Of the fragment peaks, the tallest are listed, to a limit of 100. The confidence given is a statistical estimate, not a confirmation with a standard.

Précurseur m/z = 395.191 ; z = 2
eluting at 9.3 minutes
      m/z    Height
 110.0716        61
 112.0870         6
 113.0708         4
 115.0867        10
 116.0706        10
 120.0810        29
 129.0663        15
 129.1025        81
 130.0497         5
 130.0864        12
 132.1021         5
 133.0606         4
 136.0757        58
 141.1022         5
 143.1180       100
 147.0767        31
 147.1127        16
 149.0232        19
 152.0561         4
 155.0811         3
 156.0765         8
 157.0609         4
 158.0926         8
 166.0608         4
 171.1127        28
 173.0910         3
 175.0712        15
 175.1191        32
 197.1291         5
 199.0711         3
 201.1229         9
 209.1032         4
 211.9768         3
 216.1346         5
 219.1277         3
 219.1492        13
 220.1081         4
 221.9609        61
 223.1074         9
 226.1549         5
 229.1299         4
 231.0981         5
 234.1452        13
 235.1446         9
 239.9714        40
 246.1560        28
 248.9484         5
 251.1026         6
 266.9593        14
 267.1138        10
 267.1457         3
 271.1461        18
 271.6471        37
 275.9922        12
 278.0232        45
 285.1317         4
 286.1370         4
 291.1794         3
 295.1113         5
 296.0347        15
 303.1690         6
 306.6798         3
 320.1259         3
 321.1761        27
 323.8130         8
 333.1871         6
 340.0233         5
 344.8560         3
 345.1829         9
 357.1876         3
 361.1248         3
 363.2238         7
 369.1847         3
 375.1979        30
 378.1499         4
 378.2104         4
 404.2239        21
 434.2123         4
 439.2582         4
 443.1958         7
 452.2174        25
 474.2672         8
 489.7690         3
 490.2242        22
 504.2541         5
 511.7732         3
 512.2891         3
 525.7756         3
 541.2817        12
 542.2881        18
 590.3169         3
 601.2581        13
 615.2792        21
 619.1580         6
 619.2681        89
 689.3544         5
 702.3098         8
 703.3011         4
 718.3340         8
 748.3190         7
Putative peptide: AVEDEAR [0.99]
Mods: none; Elemental formula: C31H52N10O14; Theoretical neutral mass: 788.3664 Da; Share of listed intensity explained: 26%; Cleavages seen: 6 of 6; Precursor neutral mass: 788.367 Da
Fragment matches:
ion	m/z
a2	143.1180
y5	619.2681
y1	175.1191
y3	375.1979
y2	246.1560
b2	171.1127
y4	490.2242
y5-H2O	601.2581
y6	718.3340
y1-NH3	158.0926
imm R-NH3	112.0870
y2-NH3	229.1299
y3-H2O	357.1876

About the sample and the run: Peptides were generated by digestion with trypsin. Measured on Q Exactive (HCD).